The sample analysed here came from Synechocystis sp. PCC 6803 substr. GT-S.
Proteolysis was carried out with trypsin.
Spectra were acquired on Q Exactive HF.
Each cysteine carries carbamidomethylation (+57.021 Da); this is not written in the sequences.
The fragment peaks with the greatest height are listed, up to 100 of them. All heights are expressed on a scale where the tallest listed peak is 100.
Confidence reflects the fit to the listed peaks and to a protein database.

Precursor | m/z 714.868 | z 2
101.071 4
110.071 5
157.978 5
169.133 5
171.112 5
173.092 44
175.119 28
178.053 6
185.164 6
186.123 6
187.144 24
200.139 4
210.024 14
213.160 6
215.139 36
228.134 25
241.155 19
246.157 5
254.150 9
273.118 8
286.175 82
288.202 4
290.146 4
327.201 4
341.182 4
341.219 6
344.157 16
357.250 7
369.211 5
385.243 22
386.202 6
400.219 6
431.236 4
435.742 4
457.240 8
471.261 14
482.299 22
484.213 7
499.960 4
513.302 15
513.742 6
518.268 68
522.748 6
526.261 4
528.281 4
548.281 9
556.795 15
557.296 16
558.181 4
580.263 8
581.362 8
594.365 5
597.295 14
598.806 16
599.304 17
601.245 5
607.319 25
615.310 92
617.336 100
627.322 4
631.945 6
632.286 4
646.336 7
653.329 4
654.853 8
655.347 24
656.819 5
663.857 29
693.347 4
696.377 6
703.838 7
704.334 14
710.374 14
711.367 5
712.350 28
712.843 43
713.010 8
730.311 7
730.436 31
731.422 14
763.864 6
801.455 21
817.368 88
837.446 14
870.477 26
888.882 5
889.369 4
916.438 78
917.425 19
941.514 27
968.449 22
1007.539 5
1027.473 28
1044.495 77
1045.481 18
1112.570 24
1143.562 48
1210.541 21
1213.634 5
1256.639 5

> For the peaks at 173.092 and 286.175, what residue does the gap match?
With a residue mass of 113.084, leucine or isoleucine (L/I) matches the gap of 113.083.

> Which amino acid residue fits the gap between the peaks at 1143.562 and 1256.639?
The gap is 113.077, which matches leucine or isoleucine (L/I), residue mass 113.084.

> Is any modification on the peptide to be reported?
No.

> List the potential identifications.
TAIVQVSDPEVDR
Match confidence: 99%

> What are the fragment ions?
| m/z | ion |
|---|---|
| 101.071 | imm. Q |
| 173.092 | b2 |
| 175.119 | y1 |
| 273.118 | y2-NH3 |
| 286.175 | b3 |
| 290.146 | y2 |
| 327.201 | internal VQV |
| 341.219 | internal IVQ |
| 357.250 | a4 |
| 385.243 | b4 |
| 513.302 | b5 |
| 513.742 | y9-H2O²⁺ |
| 522.748 | y9²⁺ |
| 594.365 | b6-H2O |
| 597.295 | y5-H2O |
| 615.310 | y5 |
| 655.347 | y12-H2O²⁺ |
| 817.368 | y7 |
| 916.438 | y8 |
| 1027.473 | y9-NH3 |
| 1044.495 | y9 |
| 1143.562 | y10 |
| 1256.639 | y11 |